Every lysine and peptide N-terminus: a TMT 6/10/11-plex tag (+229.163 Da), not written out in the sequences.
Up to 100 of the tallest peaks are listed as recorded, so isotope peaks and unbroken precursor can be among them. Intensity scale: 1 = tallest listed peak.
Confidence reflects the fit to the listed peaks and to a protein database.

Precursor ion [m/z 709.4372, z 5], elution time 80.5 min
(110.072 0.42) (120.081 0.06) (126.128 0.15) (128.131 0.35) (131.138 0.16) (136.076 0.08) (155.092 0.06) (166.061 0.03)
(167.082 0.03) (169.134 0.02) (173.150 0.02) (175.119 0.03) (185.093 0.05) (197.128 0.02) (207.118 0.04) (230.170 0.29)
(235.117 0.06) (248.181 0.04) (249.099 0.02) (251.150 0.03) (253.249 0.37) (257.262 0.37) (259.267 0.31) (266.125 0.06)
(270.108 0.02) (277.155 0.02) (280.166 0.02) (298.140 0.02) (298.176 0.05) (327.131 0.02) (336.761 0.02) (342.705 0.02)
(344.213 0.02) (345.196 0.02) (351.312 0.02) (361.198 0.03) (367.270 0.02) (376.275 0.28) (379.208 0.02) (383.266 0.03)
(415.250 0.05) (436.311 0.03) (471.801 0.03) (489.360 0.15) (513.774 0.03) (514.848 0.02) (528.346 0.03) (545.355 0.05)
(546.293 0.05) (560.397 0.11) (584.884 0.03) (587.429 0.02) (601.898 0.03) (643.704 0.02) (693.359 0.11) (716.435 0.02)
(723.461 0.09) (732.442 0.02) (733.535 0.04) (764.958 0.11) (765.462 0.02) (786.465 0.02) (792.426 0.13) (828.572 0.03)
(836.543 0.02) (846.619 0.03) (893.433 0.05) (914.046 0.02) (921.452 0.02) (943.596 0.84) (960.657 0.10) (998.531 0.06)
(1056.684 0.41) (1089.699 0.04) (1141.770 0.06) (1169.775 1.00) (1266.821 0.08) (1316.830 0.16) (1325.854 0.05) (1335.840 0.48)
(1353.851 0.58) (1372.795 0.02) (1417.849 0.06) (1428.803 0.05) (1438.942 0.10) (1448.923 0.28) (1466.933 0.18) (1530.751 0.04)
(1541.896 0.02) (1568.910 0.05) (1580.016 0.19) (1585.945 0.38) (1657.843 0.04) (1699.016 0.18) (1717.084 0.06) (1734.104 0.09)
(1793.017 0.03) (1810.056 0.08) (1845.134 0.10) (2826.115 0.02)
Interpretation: KLQDILPSIIHQLGPDNLENLKK [confident]
Mods: only the fixed ones
Chemical formula: C150[13C]16H280N36[15N]4O43
Calculated mass: 3542.1371 Da
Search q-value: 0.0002
Observed mass: 3542.150 Da
Order taken from the database: L2-Q3
Explained peaks: 376.275 = y1 | 733.535 = y2 | 367.270 = y2^2 | 846.619 = y3 | 960.657 = y4 | 1089.699 = y5 | 545.355 = y5^2 | 601.898 = y6^2 | 1316.830 = y7 | 716.435 = y8^2 | 764.958 = y9^2 | 1585.945 = y10 | 1699.016 = y11 | 914.046 = y12^2 | 587.429 = b1 | 828.572 = b3 | 943.596 = b4 | 1056.684 = b5 | 1169.775 = b6 | 1266.821 = b7 | 1353.851 = b8 | 1466.933 = b9 | 1580.016 = b10 | 1717.084 = b11 | 1845.134 = b12 | 1568.910 = y10-NH3 | 1810.056 = y12-NH3 | 1335.840 = b8-H2O | 1448.923 = b9-H2O | 1141.770 = a6 | 1325.854 = a8 | 1438.942 = a9 | 167.082 = internal PS-H2O | 185.093 = internal PS | 251.150 = internal IH | 266.125 = internal HQ | 270.108 = internal GPD | 280.166 = internal LPS-H2O | 298.176 = internal LPS | 327.131 = internal PDN | 379.208 = internal IHQ | 110.072 = H immonium | 230.170 = whole tag | 126.128 = reporter ion | 128.131 = reporter ion | 131.138 = reporter ion | 765.462 = y9^2 isotope

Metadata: Material from Lathyrus oleraceus subsp. oleraceus was analysed. Experimental condition: material: seed protein isolate. Protease: trypsin. Instrument for these spectra: Q Exactive.